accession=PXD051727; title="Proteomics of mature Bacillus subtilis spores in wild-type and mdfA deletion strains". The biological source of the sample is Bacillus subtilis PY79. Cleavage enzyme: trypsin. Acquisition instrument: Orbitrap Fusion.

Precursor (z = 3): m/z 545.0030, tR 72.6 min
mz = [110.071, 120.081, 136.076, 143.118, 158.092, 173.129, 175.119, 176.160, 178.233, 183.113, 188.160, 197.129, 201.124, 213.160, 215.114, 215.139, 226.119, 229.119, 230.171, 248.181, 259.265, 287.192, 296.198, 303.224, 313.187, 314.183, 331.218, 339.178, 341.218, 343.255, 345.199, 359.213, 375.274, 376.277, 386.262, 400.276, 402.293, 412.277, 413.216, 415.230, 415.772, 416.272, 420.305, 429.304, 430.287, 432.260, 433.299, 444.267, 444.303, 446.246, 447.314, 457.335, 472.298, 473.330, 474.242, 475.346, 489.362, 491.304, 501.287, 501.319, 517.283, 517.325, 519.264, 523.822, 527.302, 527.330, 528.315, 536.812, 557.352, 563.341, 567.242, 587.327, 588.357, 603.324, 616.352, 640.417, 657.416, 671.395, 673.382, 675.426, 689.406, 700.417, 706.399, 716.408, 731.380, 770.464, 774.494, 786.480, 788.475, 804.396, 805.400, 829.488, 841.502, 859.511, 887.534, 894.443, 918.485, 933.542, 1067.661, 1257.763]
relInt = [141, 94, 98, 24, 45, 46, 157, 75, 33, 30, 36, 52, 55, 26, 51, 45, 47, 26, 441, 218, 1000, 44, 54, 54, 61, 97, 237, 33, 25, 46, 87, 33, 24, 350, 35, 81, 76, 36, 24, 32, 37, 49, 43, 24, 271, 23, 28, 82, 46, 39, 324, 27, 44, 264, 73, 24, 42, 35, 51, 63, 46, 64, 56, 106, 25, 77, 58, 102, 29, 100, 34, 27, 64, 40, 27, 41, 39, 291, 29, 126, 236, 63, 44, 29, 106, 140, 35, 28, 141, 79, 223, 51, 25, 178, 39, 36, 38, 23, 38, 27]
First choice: [TMT6plex]-TVSATVAVEVAK[TMT6plex] (99%)
Error: +0.5 ppm
Bond coverage: 10 of 11
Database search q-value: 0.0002
From protein: NAD-dependent malic enzyme 3 (malS, O34389)
Residues: 521-532
Observed mass: 1631.987 Da
Ions assigned: cleaved tag = 230.17, y1 = 376.28, y2 = 447.31, b5-H2O = 671.40, b2 = 430.29, b1 = 331.22, b5 = 689.41, b7 = 859.51, b6 = 788.48, b6-H2O = 770.46, y4 = 675.43, a2 = 402.29, b3 = 517.33, b4 = 588.36, a1 = 303.22, y4-H2O = 657.42, b2-H2O = 412.28, y5 = 774.49, b7-H2O = 841.50, y2-H2O = 429.30